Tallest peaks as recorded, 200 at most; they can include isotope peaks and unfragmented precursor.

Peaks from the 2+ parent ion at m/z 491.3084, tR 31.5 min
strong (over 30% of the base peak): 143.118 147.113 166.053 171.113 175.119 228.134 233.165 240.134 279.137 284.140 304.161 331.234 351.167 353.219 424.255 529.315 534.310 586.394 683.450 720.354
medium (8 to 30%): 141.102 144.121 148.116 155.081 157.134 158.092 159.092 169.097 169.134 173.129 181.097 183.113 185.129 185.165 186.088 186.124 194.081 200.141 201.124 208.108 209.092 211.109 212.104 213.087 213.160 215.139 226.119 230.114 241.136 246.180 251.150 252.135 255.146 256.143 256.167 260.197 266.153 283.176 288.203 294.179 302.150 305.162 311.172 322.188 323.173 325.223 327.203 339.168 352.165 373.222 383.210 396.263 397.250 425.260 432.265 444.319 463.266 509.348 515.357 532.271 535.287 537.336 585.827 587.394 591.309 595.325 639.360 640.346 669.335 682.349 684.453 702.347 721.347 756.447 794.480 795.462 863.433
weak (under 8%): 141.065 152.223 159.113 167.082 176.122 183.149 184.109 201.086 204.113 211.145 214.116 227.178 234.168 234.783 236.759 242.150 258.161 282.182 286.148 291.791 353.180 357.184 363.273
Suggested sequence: AVQPAALALK - 0.99
Protein match: High mobility group protein 1 (MMYC01_200647, A0A175WHA6); Protein positions: 28-37; Observed mass: 980.602 Da
Peak assignments: 143.12 a(2); 144.12 a(2) iso1; 147.11 y(1); 148.12 y(1) iso1; 171.11 b(2); 260.20 y(2); 331.23 y(3); 444.32 y(4); 515.36 y(5); 586.39 y(6); 587.39 y(6) iso1; 683.45 y(7); 684.45 y(7) iso1; 794.48 y(8)-NH3

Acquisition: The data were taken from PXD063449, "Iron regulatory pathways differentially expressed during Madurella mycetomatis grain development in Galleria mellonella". Sample species: Madurella mycetomatis. Mycelia grown 7 days in iron-deplete medium, ground in liquid nitrogen, SDS lysis, FASP tryptic digest; 250 ng peptides on Dionex RSLCnano with Q Exactive, 2 h 13 min gradient, Top15 DDA; Proteome Discoverer search. Proteolytic enzyme: trypsin. Mass spectrometer: Q Exactive. Fragmentation method: HCD.